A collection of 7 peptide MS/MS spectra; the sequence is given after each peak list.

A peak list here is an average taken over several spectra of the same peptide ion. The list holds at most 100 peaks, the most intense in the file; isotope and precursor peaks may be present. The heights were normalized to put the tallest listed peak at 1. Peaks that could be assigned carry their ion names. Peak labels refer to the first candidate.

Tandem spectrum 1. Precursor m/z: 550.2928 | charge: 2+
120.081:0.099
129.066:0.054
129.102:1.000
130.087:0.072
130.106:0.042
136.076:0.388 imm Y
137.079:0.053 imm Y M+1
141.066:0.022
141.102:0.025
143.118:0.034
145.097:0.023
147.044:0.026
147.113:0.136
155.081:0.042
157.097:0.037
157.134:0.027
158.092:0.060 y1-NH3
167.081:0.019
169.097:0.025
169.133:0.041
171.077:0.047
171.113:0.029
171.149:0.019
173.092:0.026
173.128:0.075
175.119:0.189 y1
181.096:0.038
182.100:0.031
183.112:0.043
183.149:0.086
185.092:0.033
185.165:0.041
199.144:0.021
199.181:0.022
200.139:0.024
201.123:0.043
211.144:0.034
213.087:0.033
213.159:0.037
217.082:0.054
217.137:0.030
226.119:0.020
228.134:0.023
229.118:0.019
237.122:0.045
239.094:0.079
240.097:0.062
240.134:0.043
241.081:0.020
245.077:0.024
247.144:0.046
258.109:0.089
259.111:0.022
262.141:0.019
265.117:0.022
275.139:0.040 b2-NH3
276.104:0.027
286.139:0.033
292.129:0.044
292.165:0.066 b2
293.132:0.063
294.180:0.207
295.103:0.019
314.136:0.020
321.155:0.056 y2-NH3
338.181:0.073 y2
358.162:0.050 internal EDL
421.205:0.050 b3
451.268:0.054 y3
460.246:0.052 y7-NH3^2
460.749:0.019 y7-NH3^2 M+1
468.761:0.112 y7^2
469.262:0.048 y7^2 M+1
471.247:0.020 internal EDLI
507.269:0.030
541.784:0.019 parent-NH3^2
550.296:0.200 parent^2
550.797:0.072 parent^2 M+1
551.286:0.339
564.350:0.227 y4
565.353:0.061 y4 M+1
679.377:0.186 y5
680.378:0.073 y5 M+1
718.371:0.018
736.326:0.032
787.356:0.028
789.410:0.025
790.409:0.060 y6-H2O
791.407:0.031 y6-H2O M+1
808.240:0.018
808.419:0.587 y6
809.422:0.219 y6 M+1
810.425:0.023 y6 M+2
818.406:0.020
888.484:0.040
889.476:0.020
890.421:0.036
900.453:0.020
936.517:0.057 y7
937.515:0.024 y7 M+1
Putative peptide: YKEDLIYR
Probability correct: 0.99
Alternatives: nothing close

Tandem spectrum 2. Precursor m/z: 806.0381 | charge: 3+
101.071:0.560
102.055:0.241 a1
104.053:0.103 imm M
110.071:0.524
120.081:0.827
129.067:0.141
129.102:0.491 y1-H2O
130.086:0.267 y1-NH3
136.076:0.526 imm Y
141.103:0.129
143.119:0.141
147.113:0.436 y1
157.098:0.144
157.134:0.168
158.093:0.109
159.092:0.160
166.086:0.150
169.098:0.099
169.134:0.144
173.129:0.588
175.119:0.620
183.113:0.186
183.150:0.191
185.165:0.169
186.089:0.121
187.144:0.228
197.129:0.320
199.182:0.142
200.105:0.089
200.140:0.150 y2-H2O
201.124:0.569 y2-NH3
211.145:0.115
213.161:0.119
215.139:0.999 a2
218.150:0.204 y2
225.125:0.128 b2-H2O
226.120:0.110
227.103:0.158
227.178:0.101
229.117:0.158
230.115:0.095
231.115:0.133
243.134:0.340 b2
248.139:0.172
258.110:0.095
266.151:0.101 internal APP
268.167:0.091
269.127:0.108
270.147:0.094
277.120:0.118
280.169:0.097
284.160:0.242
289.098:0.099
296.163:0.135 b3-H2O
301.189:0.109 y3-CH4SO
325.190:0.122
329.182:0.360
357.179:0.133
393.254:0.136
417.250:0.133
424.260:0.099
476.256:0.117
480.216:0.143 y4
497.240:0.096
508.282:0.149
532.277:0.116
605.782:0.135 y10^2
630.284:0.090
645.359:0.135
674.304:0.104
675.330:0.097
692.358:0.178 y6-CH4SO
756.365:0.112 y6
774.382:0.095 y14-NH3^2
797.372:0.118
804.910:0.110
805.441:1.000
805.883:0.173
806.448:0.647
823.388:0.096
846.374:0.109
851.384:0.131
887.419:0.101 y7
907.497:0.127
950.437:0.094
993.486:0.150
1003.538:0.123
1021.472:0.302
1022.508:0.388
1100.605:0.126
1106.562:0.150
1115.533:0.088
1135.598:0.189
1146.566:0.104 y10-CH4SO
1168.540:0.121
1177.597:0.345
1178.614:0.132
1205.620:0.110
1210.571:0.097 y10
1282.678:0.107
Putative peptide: ELAGVAGC[Phospho]AVAIAPPEMYIDM[Oxidation]AK
Probability correct: 0.90
Alternatives: nothing close

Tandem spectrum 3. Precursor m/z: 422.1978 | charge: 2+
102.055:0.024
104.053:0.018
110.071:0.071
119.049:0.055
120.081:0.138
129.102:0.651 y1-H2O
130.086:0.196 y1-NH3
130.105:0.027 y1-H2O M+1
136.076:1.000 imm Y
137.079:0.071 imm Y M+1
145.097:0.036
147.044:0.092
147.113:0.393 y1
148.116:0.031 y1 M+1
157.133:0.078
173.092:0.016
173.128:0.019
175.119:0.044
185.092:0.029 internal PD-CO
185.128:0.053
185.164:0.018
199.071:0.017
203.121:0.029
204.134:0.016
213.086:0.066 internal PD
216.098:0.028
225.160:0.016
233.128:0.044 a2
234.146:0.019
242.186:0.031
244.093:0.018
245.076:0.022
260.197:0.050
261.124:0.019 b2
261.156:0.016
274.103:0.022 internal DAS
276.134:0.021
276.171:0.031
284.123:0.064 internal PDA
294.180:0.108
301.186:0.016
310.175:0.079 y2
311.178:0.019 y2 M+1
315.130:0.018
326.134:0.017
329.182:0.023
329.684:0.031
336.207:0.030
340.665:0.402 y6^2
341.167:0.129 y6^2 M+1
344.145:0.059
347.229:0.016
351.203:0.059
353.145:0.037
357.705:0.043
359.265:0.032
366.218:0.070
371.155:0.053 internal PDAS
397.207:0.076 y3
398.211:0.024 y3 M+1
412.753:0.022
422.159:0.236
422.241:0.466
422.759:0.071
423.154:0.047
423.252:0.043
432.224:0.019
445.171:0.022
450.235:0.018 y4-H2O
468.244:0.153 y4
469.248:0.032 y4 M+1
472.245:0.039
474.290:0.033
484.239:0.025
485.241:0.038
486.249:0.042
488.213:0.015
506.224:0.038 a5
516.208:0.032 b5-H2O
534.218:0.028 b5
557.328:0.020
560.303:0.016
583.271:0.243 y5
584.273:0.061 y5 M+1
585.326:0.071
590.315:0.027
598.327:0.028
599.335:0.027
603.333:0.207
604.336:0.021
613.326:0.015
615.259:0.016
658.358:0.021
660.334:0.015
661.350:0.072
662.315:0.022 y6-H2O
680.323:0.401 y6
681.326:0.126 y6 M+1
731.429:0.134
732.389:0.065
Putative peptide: YPDASYK
Probability correct: 0.99
Alternatives: nothing close

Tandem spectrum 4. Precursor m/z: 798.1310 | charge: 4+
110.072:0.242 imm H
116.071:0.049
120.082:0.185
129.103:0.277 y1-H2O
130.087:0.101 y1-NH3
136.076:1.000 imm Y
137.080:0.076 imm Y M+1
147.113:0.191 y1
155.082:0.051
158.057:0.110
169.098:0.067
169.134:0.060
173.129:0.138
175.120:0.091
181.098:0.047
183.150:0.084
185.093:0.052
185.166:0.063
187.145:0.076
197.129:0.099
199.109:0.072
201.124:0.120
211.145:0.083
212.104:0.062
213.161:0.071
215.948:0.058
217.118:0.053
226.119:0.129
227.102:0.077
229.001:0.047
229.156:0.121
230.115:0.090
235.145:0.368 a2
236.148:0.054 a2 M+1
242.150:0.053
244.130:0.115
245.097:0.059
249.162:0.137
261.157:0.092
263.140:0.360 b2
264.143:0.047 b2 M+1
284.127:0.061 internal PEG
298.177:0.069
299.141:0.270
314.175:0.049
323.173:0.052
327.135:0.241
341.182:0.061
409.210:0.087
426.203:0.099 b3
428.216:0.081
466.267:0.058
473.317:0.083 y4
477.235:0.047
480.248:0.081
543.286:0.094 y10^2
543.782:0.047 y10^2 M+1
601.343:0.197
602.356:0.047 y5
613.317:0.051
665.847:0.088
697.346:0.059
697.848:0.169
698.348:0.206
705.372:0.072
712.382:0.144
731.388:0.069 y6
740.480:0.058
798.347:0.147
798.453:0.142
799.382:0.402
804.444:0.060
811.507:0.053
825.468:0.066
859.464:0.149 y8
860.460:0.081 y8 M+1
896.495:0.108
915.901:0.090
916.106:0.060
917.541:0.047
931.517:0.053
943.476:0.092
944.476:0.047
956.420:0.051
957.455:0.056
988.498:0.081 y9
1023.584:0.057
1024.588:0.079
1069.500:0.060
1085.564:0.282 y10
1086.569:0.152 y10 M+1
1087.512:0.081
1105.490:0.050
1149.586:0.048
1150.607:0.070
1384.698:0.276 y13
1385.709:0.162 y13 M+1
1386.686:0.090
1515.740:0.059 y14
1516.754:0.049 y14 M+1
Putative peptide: VYYYITTLNENYHMPAMPEGAEEGIRK
Probability correct: 0.90
Alternatives: nothing close

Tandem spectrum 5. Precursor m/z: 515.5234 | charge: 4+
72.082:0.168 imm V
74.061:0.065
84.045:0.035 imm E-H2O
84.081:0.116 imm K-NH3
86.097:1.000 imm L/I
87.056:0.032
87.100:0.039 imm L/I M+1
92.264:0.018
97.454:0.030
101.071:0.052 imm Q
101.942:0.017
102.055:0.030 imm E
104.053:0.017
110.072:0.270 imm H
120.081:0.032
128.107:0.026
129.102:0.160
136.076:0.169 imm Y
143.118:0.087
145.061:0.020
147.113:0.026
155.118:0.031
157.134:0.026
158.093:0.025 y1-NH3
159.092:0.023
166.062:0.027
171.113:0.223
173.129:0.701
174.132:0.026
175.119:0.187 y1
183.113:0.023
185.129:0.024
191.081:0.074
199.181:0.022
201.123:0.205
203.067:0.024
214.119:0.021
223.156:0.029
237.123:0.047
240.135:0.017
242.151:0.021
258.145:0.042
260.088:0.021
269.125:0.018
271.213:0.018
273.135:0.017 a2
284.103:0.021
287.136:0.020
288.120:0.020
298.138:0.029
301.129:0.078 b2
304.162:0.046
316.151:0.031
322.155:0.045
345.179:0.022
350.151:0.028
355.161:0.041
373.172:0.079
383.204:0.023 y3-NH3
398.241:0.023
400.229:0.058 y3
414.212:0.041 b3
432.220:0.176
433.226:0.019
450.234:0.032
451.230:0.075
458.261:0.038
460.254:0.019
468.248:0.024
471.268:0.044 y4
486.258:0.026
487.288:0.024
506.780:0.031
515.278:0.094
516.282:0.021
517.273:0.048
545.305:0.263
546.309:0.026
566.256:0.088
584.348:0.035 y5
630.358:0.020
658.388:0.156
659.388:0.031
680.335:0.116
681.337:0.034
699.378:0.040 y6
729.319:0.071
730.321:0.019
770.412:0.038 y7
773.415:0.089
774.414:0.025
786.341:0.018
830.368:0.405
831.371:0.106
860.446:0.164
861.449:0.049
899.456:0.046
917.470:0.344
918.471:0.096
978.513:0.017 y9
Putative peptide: YHIKPEN[Deamidated]VVAHADIAPQR
Probability correct: 0.99
Alternatives: nothing close

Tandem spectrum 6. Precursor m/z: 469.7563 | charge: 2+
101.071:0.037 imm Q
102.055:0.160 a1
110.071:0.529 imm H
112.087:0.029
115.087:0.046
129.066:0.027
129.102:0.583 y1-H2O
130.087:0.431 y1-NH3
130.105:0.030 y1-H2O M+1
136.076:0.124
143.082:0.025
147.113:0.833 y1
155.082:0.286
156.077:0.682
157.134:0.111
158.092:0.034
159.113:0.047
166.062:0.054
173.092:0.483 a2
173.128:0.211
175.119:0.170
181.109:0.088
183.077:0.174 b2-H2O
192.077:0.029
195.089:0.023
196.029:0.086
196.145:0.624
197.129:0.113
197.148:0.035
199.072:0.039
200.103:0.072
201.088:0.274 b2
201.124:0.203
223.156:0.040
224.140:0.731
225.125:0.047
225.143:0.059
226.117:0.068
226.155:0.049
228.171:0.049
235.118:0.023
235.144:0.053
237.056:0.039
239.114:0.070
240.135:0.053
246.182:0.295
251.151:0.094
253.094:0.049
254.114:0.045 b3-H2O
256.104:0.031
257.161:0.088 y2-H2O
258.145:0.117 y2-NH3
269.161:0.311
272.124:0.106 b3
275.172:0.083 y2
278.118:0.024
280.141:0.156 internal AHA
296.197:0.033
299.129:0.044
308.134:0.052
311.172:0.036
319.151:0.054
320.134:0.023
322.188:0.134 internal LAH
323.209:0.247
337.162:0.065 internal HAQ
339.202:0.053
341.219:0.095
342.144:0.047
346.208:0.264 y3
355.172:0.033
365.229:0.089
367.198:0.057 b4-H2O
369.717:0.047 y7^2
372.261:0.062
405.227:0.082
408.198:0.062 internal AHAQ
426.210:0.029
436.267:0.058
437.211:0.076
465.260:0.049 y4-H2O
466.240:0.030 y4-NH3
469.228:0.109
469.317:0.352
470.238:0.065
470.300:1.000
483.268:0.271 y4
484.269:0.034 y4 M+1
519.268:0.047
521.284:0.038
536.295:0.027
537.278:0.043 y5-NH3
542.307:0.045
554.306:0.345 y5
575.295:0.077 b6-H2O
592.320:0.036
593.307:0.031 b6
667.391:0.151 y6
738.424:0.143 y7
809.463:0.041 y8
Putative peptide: EAALAHAQK
Probability correct: 0.99
Alternatives: nothing close

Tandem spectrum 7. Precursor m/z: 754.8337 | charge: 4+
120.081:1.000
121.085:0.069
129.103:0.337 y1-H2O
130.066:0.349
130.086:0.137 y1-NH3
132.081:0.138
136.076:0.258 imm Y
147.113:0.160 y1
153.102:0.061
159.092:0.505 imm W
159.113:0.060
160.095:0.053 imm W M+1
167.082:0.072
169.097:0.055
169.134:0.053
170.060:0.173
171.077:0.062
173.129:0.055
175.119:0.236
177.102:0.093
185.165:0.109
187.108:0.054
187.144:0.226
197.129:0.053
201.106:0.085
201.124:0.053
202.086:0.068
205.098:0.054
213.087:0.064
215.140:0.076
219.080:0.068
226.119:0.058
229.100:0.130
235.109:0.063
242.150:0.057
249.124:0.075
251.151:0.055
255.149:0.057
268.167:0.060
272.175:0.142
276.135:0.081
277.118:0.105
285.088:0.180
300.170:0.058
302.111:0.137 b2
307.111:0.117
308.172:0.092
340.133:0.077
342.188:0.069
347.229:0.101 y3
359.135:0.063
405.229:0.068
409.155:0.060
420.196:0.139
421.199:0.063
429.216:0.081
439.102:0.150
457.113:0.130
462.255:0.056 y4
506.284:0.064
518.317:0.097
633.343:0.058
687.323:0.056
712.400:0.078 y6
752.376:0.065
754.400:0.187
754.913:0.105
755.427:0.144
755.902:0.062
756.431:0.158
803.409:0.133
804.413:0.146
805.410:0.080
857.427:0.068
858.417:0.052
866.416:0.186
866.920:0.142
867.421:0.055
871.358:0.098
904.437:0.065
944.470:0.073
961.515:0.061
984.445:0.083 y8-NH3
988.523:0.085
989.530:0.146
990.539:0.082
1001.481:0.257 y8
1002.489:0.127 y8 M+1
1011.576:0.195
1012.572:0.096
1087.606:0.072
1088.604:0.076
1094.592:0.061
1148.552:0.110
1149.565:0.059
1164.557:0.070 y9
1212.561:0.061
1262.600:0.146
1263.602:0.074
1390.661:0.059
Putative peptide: WDMATLYDHPDKYSEYC[Carbamidomethyl]EHLDSLK
Probability correct: 0.90
Alternatives: nothing close

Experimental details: The sample is from Escherichia coli. MS/MS fragmentation: HCD.